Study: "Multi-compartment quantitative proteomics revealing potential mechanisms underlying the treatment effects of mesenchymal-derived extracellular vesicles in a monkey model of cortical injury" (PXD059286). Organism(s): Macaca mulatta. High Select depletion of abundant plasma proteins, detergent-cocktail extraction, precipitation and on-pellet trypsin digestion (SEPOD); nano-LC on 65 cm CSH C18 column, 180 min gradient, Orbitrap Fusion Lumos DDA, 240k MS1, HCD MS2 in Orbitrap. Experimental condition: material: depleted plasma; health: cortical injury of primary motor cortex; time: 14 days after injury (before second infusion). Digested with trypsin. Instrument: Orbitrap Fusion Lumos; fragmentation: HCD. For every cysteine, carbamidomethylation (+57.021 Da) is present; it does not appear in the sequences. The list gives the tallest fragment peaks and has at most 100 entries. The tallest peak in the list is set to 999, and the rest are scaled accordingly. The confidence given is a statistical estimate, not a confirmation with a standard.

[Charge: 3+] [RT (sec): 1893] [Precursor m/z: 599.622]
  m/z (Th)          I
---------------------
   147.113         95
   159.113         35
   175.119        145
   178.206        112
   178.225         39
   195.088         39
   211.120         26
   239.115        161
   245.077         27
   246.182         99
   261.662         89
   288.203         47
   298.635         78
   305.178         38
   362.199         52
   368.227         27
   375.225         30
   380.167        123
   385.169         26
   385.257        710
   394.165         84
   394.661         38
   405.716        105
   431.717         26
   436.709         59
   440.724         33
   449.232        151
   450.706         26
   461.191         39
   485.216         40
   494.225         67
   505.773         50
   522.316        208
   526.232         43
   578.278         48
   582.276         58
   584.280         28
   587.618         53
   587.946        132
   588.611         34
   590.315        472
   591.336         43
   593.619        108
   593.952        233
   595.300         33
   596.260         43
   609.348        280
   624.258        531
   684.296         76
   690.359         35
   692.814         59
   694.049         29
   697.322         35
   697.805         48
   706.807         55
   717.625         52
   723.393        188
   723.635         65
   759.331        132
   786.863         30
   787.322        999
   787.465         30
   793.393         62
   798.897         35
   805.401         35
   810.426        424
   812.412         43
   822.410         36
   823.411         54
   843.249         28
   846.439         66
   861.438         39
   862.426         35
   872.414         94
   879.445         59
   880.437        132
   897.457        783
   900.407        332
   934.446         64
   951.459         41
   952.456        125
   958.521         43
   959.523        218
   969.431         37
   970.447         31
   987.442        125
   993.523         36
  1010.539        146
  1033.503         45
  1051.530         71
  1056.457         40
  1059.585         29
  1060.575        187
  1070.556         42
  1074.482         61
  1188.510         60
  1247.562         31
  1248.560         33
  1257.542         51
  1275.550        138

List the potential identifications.
CRSGYYLSSNSHPLR
Match confidence: firm, 99%

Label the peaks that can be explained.
y1 175.12 | y4++ 261.66 | y2 288.20 | y5++ 305.18 | y6++ 362.20 | y3-NH3 368.23 | y3 385.26 | b6++ 394.17 | y7++ 405.72 | y8++ 449.23 | b7++ 450.71 | b4 461.19 | b8-H2O++ 485.22 | b8++ 494.23 | y9++ 505.77 | y4 522.32 | y5-H2O 591.34 | precursor-H2O+++ 593.62 | precursor-NH3+++ 593.95 | a5 596.26 | y5 609.35 | b5 624.26 | b12-H2O++ 697.81 | b12++ 706.81 | y6 723.39 | a6 759.33 | b6 787.32 | y7-NH3 793.39 | y7 810.43 | a7 872.41 | y8-H2O 879.45 | y8-NH3 880.44 | y8 897.46 | b7 900.41 | b8-H2O 969.43 | b8 987.44 | y9-NH3 993.52 | y9 1010.54 | b9-H2O 1056.46 | b10 1188.51 | b11-H2O 1257.54 | b11 1275.55
Likely also present: HTLNQIDEVK [z=2] - y1 147.11 | b2 239.12 | y2 246.18 | y3 375.23 | b7 822.41 | b8 951.46 | y8 958.52